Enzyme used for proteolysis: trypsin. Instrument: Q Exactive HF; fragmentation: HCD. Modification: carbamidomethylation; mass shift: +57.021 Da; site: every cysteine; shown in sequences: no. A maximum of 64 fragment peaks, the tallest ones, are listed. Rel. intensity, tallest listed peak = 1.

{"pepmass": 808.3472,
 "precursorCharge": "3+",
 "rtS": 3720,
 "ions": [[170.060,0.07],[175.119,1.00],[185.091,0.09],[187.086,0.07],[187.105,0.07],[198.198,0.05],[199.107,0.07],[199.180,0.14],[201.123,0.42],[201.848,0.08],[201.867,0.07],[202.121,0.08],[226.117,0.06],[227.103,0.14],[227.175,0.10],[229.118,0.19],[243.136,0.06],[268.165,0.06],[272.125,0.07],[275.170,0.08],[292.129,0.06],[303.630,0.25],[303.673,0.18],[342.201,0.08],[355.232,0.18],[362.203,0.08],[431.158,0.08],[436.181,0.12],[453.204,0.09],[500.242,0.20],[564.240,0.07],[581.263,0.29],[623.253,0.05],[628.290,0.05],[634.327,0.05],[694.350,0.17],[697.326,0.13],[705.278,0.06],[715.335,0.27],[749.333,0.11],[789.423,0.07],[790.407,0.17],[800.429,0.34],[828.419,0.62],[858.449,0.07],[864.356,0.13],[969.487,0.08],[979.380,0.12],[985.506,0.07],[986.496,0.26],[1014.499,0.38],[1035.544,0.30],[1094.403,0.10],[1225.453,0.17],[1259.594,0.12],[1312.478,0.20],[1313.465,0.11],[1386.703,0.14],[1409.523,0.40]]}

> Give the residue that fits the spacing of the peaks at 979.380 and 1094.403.
The spacing comes out at 115.023. That corresponds to aspartate (D), residue mass 115.027.

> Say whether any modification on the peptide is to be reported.
No, none.

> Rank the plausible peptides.
1. RVEDQSIWPSMDDDEEESGAK: firm, 99%

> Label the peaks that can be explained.
y(2)-NH3 = 201.123, y(3) = 275.170, y(4) = 362.203, internal PSMD = 431.158, b(4) = 500.242, b(6)-H2O = 697.326, y(13) 2+ = 705.278, b(6) = 715.335, y(7) = 749.333, a(7) = 800.429, b(7) = 828.419, y(8) = 864.356, y(9) = 979.380, a(8) = 986.496, b(8) = 1014.499, y(10) = 1094.403, y(11) = 1225.453, y(12) = 1312.478, y(13) = 1409.523

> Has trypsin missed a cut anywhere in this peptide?
Uncut after R1; total 1.